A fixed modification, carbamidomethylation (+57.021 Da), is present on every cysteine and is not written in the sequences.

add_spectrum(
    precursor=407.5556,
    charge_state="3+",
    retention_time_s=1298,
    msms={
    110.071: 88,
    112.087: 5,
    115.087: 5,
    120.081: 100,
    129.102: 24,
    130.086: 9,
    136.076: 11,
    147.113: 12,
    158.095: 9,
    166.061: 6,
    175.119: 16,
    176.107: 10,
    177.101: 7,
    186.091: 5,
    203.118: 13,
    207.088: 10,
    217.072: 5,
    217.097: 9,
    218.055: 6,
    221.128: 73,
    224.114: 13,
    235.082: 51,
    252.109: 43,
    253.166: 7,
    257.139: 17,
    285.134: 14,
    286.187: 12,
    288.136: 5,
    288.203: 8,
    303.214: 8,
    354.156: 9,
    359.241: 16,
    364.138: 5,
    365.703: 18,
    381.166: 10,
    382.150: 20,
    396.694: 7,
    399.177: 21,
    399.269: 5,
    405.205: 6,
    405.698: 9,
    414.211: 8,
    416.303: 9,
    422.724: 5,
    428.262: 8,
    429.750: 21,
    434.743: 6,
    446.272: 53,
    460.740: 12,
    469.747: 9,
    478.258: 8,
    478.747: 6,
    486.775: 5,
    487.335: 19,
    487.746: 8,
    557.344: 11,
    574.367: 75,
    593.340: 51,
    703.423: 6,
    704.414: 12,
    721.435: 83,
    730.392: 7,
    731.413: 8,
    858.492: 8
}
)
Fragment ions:
mz,ion
147.113,y(1) +K
303.214,y(2) +R
487.335,y(4) +AL
574.367,y(5) +S
721.435,y(6) +F
858.492,y(7) +H
429.750,y(7)++
486.775,y(8)++ +N
129.102,y(1)-H2O
130.086,y(1)-NH3
286.187,y(2)-NH3
399.269,y(3)-NH3
557.344,y(5)-NH3
703.423,y(6)-H2O
704.414,y(6)-NH3
478.258,y(8)-NH3++
221.128,a(2)
224.114,internal NH-CO
252.109,internal NH
257.139,internal HF-CO
285.134,internal HF
399.177,internal FNH
428.262,internal SALR
110.071,imm. H
112.087,imm. R-NH3
120.081,imm. F
Putative peptide: TFNHFSALRK
ID confidence: 99%
Modified residues: none
Chemical formula: C56H85N17O14
Mass error: -1.0 ppm
Backbone bonds with an ion: 7 of 9

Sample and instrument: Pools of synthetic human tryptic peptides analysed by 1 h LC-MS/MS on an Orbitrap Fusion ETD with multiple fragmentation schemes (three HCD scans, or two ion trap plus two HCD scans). The sample: run type: standard. The peptide ions were fragmented by HCD. No biological sample was used; the peptides were synthesised.